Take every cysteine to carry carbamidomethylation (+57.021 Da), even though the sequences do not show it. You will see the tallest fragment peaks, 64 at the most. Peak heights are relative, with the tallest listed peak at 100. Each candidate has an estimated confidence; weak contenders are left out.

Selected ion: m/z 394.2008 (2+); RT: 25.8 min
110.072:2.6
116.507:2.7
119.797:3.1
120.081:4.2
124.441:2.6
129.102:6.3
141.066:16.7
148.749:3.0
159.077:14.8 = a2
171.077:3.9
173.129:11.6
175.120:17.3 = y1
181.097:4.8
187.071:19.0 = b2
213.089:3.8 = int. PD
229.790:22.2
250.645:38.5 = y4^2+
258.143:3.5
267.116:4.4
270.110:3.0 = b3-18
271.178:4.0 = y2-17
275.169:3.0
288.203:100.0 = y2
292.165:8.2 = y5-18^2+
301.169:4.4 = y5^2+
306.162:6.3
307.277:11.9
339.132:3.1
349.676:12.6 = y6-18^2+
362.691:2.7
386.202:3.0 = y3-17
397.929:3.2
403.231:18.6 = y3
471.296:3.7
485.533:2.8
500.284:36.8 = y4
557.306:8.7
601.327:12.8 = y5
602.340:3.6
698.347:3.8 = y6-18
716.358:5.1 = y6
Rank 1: ADTPDLR
Est. probability: 99%
Mods: none
Formula: C32H54N10O13
Calculated mass: 786.3872 Da
Precursor mass error: -0.2 ppm
Bond coverage: 6 of 6
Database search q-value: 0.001
Stretches of unproven order: none

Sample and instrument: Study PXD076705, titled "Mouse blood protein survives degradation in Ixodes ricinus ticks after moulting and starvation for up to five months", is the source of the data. Biological source: Ixodes ricinus. Sample details: material: whole tick protein extract (pooled ticks). Cleaved with trypsin. These are HCD spectra acquired on Q Exactive HF.